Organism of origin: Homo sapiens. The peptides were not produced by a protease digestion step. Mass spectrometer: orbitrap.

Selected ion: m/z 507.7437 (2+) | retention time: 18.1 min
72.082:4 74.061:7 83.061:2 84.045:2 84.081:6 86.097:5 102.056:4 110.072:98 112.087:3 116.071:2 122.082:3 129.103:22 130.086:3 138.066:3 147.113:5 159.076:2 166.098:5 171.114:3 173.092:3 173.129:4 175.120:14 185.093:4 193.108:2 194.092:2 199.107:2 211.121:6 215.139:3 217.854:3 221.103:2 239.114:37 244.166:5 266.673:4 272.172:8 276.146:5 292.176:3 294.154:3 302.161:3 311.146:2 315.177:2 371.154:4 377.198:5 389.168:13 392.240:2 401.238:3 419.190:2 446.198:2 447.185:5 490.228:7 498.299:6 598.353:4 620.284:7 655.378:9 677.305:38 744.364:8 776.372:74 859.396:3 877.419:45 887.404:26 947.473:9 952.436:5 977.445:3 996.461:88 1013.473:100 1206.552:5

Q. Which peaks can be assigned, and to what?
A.
175.120,y1+ +R
377.198,y3+ +MA
620.284,y6+ +GGE
677.305,y7+ +G
776.372,y8+ +V
877.419,y9+ +T
239.114,b2+ +HT
221.103,b2-H2O+
211.121,a2+
72.082,imm V
74.061,imm T
84.045,imm E-H2O
102.056,imm E
110.072,imm H
112.087,imm R-NH3

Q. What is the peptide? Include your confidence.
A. HTVGGGEMAR
Match probability: 0.99

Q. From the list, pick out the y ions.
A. y1, y3, y6, y7, y8 and y9.

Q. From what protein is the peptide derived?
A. Proline-rich protein 14 (PRR14, Q9BWN1), residues 362 to 371.